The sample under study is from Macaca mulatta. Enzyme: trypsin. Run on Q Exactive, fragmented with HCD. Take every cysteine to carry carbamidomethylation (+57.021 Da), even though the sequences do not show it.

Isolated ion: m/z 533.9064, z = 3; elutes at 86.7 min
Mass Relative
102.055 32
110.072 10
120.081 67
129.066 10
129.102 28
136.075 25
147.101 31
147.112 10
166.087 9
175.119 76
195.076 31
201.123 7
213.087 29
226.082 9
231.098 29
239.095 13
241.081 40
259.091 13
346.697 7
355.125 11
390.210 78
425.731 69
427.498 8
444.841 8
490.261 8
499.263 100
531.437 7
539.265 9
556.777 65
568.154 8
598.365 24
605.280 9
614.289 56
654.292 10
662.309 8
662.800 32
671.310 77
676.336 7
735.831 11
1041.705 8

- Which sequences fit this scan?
  EENDDFASFRVDR
Confidence: 99%

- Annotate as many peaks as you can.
  102.055 a1, 120.081 imm(F), 175.119 y1, 231.098 a2, 241.081 b2-H2O, 259.091 b2, 346.697 y5++, 355.125 b3-H2O, 390.210 y6++, 425.731 y7++, 490.261 y8-H2O++, 499.263 y8++, 556.777 y9++, 605.280 y10-H2O++, 614.289 y10++, 662.309 y11-H2O++, 662.800 y11-NH3++, 671.310 y11++, 735.831 y12++

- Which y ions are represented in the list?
  y1, y5, y6, y7, y8, y9, y10, y11 and y12.

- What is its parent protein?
  Histidine-rich glycoprotein (HRG, F6ZZL9), residues 167 to 179 (other genes whose proteins hold it: 1).